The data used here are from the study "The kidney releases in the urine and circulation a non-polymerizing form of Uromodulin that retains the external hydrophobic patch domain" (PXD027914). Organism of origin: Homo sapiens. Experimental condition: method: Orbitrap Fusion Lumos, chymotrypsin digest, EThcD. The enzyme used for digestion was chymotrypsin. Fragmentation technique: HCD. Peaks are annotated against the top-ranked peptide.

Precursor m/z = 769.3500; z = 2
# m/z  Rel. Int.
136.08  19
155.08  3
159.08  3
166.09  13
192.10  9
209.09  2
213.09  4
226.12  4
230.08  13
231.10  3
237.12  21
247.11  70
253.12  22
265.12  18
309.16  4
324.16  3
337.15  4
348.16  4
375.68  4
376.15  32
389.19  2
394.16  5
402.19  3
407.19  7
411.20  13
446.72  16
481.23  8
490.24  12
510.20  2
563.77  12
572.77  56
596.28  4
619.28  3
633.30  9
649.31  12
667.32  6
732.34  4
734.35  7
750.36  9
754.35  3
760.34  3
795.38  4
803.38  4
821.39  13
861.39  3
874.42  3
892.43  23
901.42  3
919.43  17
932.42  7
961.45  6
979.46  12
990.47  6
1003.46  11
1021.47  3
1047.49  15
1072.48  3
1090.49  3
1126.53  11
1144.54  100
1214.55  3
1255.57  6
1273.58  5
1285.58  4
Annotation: 1144.54 is y12, 247.11 is b2-H2O, 572.77 is y12++, 376.15 is b3-H2O, 253.12 is y2, 237.12 is a2, 136.08 is Imm-Y, 265.12 is b2, 919.43 is y9, 1047.49 is y11, 411.20 is int. THTA, 166.09 is y1, 563.77 is y12-H2O++, 1126.53 is y12-H2O, 633.30 is y6, 734.35 is y7, 1255.57 is y13-H2O, 990.47 is y10, 1273.58 is y13, 394.16 is b3, 226.12 is int. PGA, 213.09 is int. TE-H2O, 1285.58 is b13, 231.10 is int. TE, 901.42 is y9-H2O, 324.16 is y3, 619.28 is b6, 155.08 is int. PG, 760.34 is precursor-H2O++, 159.08 is int. AS, 1214.55 is b12
Possible sequences:
1) YTEPGAGQTHTAASF: near certain, 99%
Modified residues: none; Chemical formula: C67H96N18O24; Theoretical neutral mass: 1536.6845 Da; Explained intensity: 69%; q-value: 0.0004; Source protein: Collagen alpha-1(XVIII) chain (COL18A1, P39060); Protein positions: 554-568; Species: Homo sapiens; Order taken from the database: Y1-T2, G7-Q8, H10-A12